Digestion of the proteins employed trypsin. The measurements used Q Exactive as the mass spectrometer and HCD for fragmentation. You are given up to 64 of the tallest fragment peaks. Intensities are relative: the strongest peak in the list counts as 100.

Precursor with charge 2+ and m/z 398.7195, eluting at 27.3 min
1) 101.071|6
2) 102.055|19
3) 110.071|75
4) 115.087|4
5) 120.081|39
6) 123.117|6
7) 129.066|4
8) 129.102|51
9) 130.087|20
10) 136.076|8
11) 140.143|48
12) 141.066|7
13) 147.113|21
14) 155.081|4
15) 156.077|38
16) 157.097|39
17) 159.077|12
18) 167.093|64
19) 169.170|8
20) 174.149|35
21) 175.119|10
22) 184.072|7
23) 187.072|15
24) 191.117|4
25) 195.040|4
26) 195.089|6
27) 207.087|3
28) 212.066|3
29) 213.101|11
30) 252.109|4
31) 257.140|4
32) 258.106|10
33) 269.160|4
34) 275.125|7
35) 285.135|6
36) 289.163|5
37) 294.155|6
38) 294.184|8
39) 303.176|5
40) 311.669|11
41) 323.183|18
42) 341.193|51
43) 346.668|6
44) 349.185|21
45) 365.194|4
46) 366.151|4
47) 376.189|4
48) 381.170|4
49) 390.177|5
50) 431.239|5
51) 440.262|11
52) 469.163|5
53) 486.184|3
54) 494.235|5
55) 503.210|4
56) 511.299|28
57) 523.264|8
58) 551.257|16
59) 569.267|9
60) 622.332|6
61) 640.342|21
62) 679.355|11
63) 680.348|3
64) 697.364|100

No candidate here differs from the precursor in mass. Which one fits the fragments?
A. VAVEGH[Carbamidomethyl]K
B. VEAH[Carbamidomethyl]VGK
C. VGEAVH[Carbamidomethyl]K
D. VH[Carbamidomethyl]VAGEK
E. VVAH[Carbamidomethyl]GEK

Answer: C (VGEAVH[Carbamidomethyl]K). Matches (b and y ions) = 4 for A, 4 for B, 8 for C, 4 for D and 3 for E.

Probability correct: 0.90
Ions assigned: imm(E) 102.055; imm(H) 110.071; a_2 129.102; y_1-NH3 130.087; y_1 147.113; b_2 157.097; GE-CO internal 159.077; GE internal 187.072; VH[Carbamidomethyl] internal 294.155; y_5-H2O^2+ 311.669; y_2-H2O 323.183; y_2 341.193; y_6^2+ 349.185; AVH[Carbamidomethyl] internal 365.194; y_3 440.262; EAVH[Carbamidomethyl] internal 494.235; y_4 511.299; y_5-H2O 622.332; y_5 640.342; y_6-H2O 679.355; y_6 697.364